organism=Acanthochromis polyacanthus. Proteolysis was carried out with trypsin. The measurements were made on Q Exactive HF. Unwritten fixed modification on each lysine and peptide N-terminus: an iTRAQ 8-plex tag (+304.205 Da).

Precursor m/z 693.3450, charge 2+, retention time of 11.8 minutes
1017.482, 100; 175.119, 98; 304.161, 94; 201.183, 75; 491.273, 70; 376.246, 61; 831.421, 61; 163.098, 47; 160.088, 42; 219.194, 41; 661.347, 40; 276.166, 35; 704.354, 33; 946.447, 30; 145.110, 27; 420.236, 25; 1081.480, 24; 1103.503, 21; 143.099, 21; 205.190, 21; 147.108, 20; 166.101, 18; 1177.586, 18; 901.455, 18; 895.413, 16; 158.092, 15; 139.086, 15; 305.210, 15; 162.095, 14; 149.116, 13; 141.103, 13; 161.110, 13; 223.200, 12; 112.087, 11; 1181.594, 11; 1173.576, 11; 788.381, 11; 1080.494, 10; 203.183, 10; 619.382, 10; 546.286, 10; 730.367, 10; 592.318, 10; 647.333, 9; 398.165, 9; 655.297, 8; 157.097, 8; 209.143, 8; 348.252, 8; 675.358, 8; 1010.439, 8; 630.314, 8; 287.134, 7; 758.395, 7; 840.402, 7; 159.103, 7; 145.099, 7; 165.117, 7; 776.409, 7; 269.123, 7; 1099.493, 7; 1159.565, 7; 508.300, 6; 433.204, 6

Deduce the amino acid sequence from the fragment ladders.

The precursor has m/z 693.3450 and charge 2+, which gives a neutral mass of 1384.675 Da.

y series, C-terminal end first, starting from the mass of water plus a proton (19.018):
y1 175.119: +156.101 = R
y2 304.161: +129.042 = E
y3 433.204: +129.043 = E
y4 546.286: +113.082 = L/I
y5 647.333: +101.047 = T
y7 895.413: +248.080 = tentatively M(+15.99) + T, order unknown
y8 1010.439: +115.026 = D
Going from the last y ion to the whole peptide (MH+): 375.24 = A with the terminal +304.21

b ions: N-terminus first, starting mass one proton (1.007):
b1 376.246: +375.239 = A with the terminal +304.21
b2 491.273: +115.027 = D
b3 592.318: +101.045 = T
b5 840.402: +248.084 = tentatively M(+15.99) + T, order unknown

b 592.318 plus y 647.333 differs from the neutral mass plus two protons by 147.04 = M(+15.99)

The assignment is ADTM[Oxidation]TIEER, and calculation gives its mass as 1384.681 Da. These steps cannot tell L from I.

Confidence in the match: 99%
Ions assigned:
* 175.119 = y(1)
* 304.161 = y(2)
* 491.273 = b(2)
* 376.246 = b(1)
* 831.421 = y(7)-CH4SO
* 661.347 = precursor-CH4SO++
* 946.447 = y(8)-CH4SO
* 895.413 = y(7)
* 158.092 = y(1)-NH3
* 305.210 = intact tag
* 112.087 = imm R-NH3
* 546.286 = y(4)
* 730.367 = y(6)-CH4SO
* 592.318 = b(3)
* 647.333 = y(5)
* 348.252 = a(1)
* 675.358 = b(4)-CH4SO
* 1010.439 = y(8)
* 630.314 = y(5)-NH3
* 287.134 = y(2)-NH3
* 840.402 = b(5)
* 776.409 = b(5)-CH4SO
* 433.204 = y(3)